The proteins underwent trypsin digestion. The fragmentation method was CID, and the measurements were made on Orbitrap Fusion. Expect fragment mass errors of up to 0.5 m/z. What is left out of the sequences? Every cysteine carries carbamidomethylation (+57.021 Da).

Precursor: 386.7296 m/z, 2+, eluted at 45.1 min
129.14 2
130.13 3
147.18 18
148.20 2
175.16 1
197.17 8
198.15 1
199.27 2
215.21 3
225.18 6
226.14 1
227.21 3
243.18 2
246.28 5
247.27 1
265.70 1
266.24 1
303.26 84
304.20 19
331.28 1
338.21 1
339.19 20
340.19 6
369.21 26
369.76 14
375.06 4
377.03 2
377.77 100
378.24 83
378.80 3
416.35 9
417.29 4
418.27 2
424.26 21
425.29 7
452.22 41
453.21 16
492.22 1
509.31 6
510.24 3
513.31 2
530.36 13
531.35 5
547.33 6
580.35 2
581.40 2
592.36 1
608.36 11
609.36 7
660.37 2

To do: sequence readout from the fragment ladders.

Neutral precursor mass: 771.445 Da, from m/z 386.7296 at charge 2+.

Series: y; read from: C-terminus; start: water plus a proton (19.018):
y1 147.18: +128.16 = K/Q
y2 246.28: +99.10 = V
y3 303.26: +56.98 = G
y4 416.35: +113.09 = L/I
y5 530.36: +114.01 = N
MH+ exceeds the last y ion by 242.09, corresponding to a gap that fits E + L/I, or K/Q + N (order open)

From these steps alone: [gap 242.09]NLGV(K/Q). Mass does not tell L from I, so L stands for either.

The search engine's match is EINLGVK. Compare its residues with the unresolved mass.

EI accounts for the 242.09 gap (calc. 242.127).
Its calculated mass is 771.449 Da, and the precursor gives 771.445.

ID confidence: firm
Peak labels: 129.14: y1-H2O+, 130.13: y1-NH3+, 147.18: y1+, 215.21: a2+, 225.18: b2-H2O+, 243.18: b2+, 246.28: y2+, 303.26: y3+, 339.19: b3-H2O+, 377.77: parent-H2O++, 416.35: y4+, 452.22: b4-H2O+, 453.21: b4-H2O+ M+1, 509.31: b5-H2O+, 530.36: y5+, 531.35: y5+ M+1, 608.36: b6-H2O+